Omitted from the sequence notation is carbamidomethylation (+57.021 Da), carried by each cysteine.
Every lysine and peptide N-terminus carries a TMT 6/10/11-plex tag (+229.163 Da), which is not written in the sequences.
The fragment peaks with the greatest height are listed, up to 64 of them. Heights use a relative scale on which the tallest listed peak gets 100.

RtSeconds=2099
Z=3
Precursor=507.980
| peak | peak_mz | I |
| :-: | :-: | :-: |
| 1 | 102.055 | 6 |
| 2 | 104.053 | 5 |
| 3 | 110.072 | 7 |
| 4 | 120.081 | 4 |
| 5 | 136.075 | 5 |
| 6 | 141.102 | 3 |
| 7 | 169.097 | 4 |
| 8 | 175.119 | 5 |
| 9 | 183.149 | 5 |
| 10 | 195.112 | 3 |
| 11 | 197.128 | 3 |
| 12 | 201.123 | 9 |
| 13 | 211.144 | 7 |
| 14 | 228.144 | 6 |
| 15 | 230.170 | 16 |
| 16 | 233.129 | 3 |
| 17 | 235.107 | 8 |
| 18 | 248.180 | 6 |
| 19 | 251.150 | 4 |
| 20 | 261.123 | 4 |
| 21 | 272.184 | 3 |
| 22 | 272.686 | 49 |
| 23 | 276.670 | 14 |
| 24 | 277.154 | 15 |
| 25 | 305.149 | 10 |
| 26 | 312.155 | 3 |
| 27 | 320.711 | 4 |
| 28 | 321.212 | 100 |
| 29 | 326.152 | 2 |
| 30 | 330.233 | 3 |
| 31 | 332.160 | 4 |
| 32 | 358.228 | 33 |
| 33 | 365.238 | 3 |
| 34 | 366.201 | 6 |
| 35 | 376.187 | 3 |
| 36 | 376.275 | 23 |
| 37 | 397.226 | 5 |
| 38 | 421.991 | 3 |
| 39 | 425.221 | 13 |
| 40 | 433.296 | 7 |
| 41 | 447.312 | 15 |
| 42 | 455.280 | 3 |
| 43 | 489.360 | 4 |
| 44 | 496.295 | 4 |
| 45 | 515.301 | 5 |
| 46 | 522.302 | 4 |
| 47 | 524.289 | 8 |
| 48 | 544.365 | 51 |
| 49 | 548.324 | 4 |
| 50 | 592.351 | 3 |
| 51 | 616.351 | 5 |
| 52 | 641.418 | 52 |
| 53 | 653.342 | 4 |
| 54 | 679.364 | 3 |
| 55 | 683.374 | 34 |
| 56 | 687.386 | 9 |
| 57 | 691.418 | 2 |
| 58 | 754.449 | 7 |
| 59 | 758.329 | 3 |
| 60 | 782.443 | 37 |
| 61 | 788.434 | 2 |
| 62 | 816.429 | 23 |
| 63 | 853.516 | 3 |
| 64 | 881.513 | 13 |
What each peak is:
y1 376.275
y2 447.312
y3 544.365
y3²⁺ 272.686
y4 641.418
y4²⁺ 321.212
b1 358.228
b2 455.280
b4 683.374
b5 782.443
b6 881.513
a1 330.233
a5 754.449
a6 853.516
PA-CO internal 141.102
PA internal 169.097
PP internal 195.112
VP internal 197.128
PPM internal 326.152
PPMV internal 425.221
PPMVV internal 524.289
imm(M) 104.053
intact tag 230.170
Proposed peptide: QPPMVVPPAK (confident, 99%)
Mods: only the fixed ones
Monoisotopic mass: 1520.9155 Da
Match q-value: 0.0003
Neutral mass: 1520.918 Da

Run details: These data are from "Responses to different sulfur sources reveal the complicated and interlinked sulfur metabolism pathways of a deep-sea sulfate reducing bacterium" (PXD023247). Organism(s): Oceanidesulfovibrio marinus. Proteolysis was carried out with trypsin. MS2 spectra: HCD, acquired on Q Exactive Plus.